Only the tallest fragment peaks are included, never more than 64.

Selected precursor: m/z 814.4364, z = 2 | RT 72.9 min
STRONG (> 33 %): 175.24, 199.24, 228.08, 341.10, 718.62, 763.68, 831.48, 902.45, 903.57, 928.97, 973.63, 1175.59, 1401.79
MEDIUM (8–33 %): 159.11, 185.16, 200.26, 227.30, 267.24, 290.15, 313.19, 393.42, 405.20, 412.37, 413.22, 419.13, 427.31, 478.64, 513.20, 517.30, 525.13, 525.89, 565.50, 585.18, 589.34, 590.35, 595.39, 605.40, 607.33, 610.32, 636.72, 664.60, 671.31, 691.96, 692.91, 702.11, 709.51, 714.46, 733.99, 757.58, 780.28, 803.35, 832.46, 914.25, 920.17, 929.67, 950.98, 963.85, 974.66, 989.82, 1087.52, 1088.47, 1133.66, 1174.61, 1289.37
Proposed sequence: IIGGLSNAALEAVEDR (confidence 99%)
Modified residues: none
Precursor error: +0.3 ppm
Share of listed intensity explained: 42%
Bonds covered: 12 of 15
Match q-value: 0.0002
Precursor neutral mass: 1626.858 Da
Peaks accounted for:
175.24,y1 +R
290.15,y2 +D
419.13,y3 +E
589.34,y5 +AV
718.62,y6 +E
831.48,y7 +L
902.45,y8 +A
973.63,y9 +A
1087.52,y10 +N
1174.61,y11 +S
1401.79,y14 +GGL
227.30,b2 +II
341.10,b4 +GG
709.51,b8-NH3
199.24,a2
313.19,a4
832.46,y7 13C
903.57,y8 13C

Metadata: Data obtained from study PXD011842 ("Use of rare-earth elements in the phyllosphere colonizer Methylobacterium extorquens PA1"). The origin of the sample is Methylorubrum extorquens PA1. Sample conditions: strain: PA1; material: bacterial cells. Cleaved with trypsin. Which instrument and fragmentation? Orbitrap Fusion and HCD. Fragment masses are of low resolution, good to about 0.5 m/z.